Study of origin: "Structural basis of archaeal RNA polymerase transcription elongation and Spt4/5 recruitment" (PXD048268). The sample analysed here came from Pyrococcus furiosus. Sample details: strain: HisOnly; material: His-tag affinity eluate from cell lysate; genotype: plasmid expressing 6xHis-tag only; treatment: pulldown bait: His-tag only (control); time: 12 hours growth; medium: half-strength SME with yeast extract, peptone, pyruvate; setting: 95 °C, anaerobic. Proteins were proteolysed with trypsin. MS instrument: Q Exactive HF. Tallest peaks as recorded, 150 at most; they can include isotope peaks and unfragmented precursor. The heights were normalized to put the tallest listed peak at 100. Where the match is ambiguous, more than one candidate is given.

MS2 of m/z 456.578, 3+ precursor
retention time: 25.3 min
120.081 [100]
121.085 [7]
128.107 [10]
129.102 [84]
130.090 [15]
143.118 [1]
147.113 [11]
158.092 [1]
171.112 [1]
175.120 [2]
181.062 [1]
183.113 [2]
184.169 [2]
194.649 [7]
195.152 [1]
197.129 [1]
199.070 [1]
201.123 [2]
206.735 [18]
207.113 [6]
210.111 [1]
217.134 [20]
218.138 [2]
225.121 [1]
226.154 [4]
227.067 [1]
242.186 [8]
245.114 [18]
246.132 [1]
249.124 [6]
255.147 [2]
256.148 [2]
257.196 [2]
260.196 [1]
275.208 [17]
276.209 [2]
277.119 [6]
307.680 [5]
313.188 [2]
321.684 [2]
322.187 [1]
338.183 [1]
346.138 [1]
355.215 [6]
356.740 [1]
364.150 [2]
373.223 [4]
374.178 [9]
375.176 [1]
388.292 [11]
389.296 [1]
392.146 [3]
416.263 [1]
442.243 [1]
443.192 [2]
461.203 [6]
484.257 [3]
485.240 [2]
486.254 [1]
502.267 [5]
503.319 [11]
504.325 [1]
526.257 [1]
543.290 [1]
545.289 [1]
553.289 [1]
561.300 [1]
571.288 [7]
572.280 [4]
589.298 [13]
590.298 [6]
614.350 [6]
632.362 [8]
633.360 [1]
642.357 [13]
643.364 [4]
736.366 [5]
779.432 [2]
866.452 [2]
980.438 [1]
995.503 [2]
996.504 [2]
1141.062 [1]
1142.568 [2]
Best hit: KPFESFEDLKK (firm, 99%)
Mods: none | Formula: C64H98N14O19 | Monoisotopic mass: 1366.7133 Da | Intensity explained: 70% | Protein's organism: Pyrococcus furiosus | Order not shown by the fragments: K1-P2
Fragment ions:
y1 147.11
y2 275.21
y3 388.29
y3(2+) 194.65
y4 503.32
y5 632.36
y6 779.43
y7 866.45
y8 995.50
y9 1142.57
b2 226.15
b3 373.22
b4 502.27
b5 589.30
b6 736.37
b8 980.44
y1-H2O 129.10
y2-H2O 257.20
y5-H2O 614.35
y5-H2O(2+) 307.68
b3-H2O 355.22
b4-H2O 484.26
b4-NH3 485.24
b5-H2O 571.29
a5 561.30
int(LK) 242.19
int(FE-CO) 249.12
int(FE) 277.12
int(FES-H2O) 346.14
int(FES) 364.15
int(FED) 392.15
int(PFES) 461.20
int(EDLK) 486.25
immonium F 120.08
immonium F M+1 121.09
y3(2+) M+1 195.15
y2 M+1 276.21
y3 M+1 389.30
y4 M+1 504.33
b5 M+1 590.30
y5 M+1 633.36
y8 M+1 996.50